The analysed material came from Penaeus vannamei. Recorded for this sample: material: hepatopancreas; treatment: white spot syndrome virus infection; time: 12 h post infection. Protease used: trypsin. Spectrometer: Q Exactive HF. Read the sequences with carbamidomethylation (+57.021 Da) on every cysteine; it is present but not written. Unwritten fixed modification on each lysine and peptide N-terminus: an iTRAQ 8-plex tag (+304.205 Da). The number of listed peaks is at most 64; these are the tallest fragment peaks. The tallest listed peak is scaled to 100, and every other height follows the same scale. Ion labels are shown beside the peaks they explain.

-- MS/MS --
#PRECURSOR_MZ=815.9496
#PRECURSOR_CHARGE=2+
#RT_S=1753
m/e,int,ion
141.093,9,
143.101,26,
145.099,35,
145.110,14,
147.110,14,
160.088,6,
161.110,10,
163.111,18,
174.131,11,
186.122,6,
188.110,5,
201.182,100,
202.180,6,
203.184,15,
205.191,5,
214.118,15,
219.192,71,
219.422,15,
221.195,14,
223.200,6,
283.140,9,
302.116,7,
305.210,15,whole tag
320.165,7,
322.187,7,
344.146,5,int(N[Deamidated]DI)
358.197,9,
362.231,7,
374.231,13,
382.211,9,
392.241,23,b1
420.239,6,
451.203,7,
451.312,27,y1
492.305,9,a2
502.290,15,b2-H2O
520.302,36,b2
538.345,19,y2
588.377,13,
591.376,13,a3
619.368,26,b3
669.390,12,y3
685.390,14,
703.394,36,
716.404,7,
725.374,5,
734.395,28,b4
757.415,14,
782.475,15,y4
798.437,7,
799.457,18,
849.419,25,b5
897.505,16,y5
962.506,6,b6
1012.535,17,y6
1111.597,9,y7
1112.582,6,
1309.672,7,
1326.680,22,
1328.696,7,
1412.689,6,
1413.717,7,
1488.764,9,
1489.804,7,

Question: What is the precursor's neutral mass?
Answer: First m/z − 1.00728, then × 2: 1629.885 Da.

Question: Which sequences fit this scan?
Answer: SQVN[Deamidated]DIMSK (almost certain)

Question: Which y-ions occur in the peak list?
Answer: y1, y2, y3, y4, y5, y6 and y7.

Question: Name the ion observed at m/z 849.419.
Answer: You are looking at b5 at m/z 849.419, which corresponds to the first 5 residues (SQVND), charge 1+.

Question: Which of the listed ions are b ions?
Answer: b1, b2, b3, b4, b5 and b6.